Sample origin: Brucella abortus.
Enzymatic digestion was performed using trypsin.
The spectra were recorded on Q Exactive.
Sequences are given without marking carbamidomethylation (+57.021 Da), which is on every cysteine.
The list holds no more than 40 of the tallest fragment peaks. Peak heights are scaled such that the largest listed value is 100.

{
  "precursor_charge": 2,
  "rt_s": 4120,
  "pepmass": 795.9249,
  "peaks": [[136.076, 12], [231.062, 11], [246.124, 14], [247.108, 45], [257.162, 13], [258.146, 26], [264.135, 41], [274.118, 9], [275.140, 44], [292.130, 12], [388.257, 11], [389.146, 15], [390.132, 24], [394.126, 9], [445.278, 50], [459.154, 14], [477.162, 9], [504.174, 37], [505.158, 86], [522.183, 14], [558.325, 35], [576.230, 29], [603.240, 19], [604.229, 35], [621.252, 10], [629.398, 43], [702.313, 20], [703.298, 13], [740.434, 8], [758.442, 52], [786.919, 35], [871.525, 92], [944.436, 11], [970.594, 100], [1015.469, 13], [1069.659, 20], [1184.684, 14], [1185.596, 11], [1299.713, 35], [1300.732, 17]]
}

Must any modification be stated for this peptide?
No, none.

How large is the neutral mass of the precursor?
A neutral mass of 1589.835 Da follows from (m/z − 1.00728) × 2.

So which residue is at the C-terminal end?
K, lysine.

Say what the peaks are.
388.257 is y3 +LQK | 445.278 is y4 +G | 629.398 is y6 +AL | 758.442 is y7 +E | 871.525 is y8 +I | 970.594 is y9 +V | 1069.659 is y10 +V | 1184.684 is y11 +D | 1299.713 is y12 +D | 292.130 is b2 +QY | 522.183 is b4 +DD | 621.252 is b5 +V | 257.162 is y2-H2O | 258.146 is y2-NH3 | 740.434 is y7-H2O | 274.118 is b2-H2O | 389.146 is b3-H2O | 390.132 is b3-NH3 | 504.174 is b4-H2O | 505.158 is b4-NH3 | 603.240 is b5-H2O | 604.229 is b5-NH3 | 702.313 is b6-H2O | 703.298 is b6-NH3 | 944.436 is b8-H2O | 1015.469 is b9-H2O | 264.135 is a2 | 786.919 is parent-H2O²⁺ | 231.062 is internal DD | 394.126 is internal YDD | 136.076 is immonium Y

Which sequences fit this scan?
QYDDVVIEALGLQK, probability 0.99

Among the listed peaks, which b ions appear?
b2, b4 and b5.